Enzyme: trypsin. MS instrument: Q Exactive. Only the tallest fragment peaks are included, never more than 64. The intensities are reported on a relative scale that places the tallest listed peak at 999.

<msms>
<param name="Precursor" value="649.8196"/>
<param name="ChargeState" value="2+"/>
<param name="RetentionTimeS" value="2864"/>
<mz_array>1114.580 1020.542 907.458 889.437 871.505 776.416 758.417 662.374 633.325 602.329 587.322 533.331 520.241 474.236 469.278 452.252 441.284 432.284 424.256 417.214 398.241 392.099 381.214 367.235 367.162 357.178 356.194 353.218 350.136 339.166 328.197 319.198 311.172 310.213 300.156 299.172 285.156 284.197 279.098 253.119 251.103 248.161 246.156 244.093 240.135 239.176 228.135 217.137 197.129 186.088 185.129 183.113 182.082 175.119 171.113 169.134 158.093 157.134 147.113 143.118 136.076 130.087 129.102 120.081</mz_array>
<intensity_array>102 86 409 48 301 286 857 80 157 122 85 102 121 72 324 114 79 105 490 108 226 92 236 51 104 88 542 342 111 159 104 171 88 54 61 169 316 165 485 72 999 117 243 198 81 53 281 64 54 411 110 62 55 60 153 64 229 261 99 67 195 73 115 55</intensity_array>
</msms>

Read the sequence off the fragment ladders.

The precursor sits at m/z 649.8196 with charge 2+, so the neutral mass is 1297.625 Da.

Here is the y series, read from the C-terminus and starting from water plus a proton (19.018):
y1 147.113: +128.095 = K
y2 248.161: +101.048 = T
y3 319.198: +71.037 = A
y4 432.284: +113.086 = L/I
y5 533.331: +101.047 = T
y6 662.374: +129.043 = E
y7 776.416: +114.042 = N
y8 907.458: +131.042 = M
y9 1020.542: +113.084 = L/I
From the final y ion to the whole peptide (MH+): 278.09 = a gap that fits D + Y, or F + M, or M + M(+15.99) (order open)

Together the steps give {278.09}LMNETLATK, with each open stretch written as its mass. Leu and Ile weigh the same, so both are written L.

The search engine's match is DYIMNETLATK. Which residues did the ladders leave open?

DY weighs 278.090, for the gap of 278.09.
Calculated mass 1297.622 Da; observed 1297.625 Da.

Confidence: 99%
Explained peaks: 129.10 = y1-H2O; 130.09 = y1-NH3; 136.08 = Y immonium; 147.11 = y1; 248.16 = y2; 251.10 = a2; 279.10 = b2; 319.20 = y3; 432.28 = y4; 533.33 = y5; 662.37 = y6; 776.42 = y7; 907.46 = y8; 1020.54 = y9